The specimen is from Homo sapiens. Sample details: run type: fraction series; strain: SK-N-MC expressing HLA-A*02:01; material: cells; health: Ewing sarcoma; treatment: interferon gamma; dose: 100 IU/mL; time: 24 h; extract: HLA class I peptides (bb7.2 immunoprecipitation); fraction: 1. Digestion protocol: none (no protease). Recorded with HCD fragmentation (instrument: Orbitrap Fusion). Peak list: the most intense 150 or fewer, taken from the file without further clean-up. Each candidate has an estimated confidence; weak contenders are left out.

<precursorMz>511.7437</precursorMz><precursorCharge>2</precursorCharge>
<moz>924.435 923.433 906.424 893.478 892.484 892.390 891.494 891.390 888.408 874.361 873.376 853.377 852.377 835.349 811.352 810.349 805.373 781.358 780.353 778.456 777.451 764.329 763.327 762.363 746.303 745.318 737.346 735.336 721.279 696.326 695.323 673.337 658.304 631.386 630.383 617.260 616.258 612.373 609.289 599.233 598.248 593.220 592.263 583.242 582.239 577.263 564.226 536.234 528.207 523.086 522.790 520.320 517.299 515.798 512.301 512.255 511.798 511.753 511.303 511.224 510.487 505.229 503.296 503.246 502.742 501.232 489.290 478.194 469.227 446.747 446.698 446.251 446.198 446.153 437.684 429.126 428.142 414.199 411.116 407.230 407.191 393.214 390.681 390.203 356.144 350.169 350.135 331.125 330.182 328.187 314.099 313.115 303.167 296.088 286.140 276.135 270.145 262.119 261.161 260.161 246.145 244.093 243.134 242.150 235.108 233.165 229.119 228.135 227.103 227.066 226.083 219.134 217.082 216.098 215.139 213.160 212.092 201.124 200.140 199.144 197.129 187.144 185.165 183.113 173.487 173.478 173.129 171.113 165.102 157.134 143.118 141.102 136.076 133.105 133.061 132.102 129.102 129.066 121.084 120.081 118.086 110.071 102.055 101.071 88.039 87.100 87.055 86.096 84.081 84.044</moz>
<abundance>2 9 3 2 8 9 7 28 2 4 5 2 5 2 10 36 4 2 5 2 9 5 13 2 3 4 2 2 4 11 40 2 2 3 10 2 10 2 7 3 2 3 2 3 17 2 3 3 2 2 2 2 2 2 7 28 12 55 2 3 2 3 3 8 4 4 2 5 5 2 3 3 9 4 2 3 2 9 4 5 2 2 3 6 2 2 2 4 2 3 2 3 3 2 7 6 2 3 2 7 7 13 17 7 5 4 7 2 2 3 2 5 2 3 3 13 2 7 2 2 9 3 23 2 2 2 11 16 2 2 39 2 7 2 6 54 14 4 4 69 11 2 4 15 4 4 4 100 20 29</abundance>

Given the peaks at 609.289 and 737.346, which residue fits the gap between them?
The distance between the peaks is 128.057, which fits the residue mass of glutamine (Q), 128.059.

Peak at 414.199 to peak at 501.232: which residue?
A residue mass of 87.032, that of serine (S), matches the observed gap of 87.033.

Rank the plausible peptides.
GIDQSDFQL, near certain

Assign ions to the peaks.
86.096 imm L/I, 120.081 imm F, 132.102 y1, 143.118 a2, 84.044 imm Q-NH3, 891.390 b8, 243.134 y2-NH3, 171.113 b2, 101.071 imm Q, 763.327 b7, 244.093 internal-DQ, 616.258 b6, 414.199 b4, 892.390 b8 isotope, 242.150 y2-H2O, 201.124 internal-ID-CO, 286.140 b3, 609.289 y5, 229.119 internal-ID, 260.161 y2, 276.135 internal-FQ, 390.203 y3-NH3, 873.376 b8-H2O, 852.377 y7, 764.329 b7 isotope, 407.230 y3, 478.194 internal-QSDF, 874.361 b8-NH3, 331.125 internal-DQS, 87.100 imm L/I isotope, 88.039 imm D, 502.742 precursor-H2O++, 501.232 b5, 121.084 imm F isotope, 446.153 internal-DQSD, 745.318 b7-H2O, 746.303 b7-NH3, 599.233 b6-NH3, 505.229 y4-NH3, 313.115 internal-DQS-H2O, 216.098 internal-QS, 735.336 a7, 617.260 b6 isotope, 598.248 b6-H2O, 853.377 y7 isotope, 133.105 y1 isotope, 350.135 internal-SDF, 835.349 y7-NH3, 592.263 y5-NH3, 737.346 y6

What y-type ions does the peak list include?
y1, y2, y3, y5, y6 and y7.

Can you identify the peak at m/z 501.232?
The peak at m/z 501.232 is assigned to b5, which represents the first 5 residues (GIDQS), charge 1+.